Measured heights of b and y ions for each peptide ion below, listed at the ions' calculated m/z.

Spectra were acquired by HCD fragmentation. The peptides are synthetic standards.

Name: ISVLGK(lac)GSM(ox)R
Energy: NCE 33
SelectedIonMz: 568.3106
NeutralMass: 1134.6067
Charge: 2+
peak_mz: [175.12,201.12,300.19,333.67,362.18,409.19,418.72,466.21,468.25,666.32,723.35,836.43,935.50,1022.53]
RelativeIntensity: [17,36,20,3,4,4,13,28,3,10,100,55,19,23]
annotation: ["y1","b2","b3","y5++","y6++","y3","y7++","y4","y8++","y5","y6","y7","y8","y9"]

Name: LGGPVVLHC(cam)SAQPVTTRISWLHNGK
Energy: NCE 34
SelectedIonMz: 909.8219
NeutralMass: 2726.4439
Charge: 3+
peak_mz: [147.11,171.11,204.13,228.13,325.19,841.43,1091.57,1316.68]
RelativeIntensity: [100,28,25,29,29,42,19,31]
annotation: ["y1","b2","y2","b3","b4","y7","b11","b13"]

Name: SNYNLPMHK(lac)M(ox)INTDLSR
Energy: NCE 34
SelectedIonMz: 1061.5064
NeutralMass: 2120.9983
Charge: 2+
peak_mz: [175.12,202.08,262.15,365.15,375.24,479.19,490.26,591.31,592.27,651.83,705.35,765.87,818.44,965.47,1157.54,1165.59,1302.65,1530.74]
RelativeIntensity: [52,100,15,73,88,66,18,19,50,39,38,51,35,18,14,25,16,66]
annotation: ["y1","b2","y2","b3","y3","b4","y4","y5","b5","y10++","y6","y12++","y7","y8","b9","y9","y10","y12"]